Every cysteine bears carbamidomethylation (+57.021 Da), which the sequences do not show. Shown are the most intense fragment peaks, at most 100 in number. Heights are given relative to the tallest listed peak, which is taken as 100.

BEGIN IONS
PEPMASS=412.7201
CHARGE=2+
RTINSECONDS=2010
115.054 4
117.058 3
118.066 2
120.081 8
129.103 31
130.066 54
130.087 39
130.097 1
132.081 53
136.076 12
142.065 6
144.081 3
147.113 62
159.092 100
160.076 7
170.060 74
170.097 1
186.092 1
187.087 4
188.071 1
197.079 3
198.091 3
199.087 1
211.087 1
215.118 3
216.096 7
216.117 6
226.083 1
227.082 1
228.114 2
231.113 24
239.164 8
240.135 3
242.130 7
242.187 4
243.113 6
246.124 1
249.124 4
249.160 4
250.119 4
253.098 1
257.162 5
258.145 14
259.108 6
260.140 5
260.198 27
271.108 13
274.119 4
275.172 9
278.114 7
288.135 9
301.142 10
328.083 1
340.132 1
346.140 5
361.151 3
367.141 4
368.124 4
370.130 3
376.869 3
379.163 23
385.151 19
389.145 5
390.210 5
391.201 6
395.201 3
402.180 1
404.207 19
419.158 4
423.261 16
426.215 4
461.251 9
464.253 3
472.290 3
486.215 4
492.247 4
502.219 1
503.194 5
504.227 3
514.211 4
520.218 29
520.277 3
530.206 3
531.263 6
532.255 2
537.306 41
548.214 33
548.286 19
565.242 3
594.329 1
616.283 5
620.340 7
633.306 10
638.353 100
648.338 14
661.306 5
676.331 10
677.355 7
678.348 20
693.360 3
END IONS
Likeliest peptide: WTNYIK, 70% / WTNYLK, 30%
Leucine and isoleucine cannot be told apart here.
Neutral mass: 823.426 Da
Assigned peaks (first sequence): 129.103 is y1-H2O; 130.087 is y1-NH3; 136.076 is imm. Y; 147.113 is y1; 159.092 is imm. W; 216.096 is int(TN); 242.187 is y2-H2O; 250.119 is int(NY-CO); 260.140 is a2; 260.198 is y2; 278.114 is int(NY); 288.135 is b2; 361.151 is int(TNY-H2O); 379.163 is int(TNY); 385.151 is b3-NH3; 391.201 is int(NYI); 402.180 is b3; 404.207 is p-NH3++; 423.261 is y3; 492.247 is int(TNYI); 520.277 is y4-NH3; 537.306 is y4; 548.214 is b4-NH3; 565.242 is b4; 620.340 is y5-H2O; 638.353 is y5; 661.306 is b5-NH3

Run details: The origin of the sample is Homo sapiens. Digestion enzyme: trypsin. Peptide fragmentation: HCD.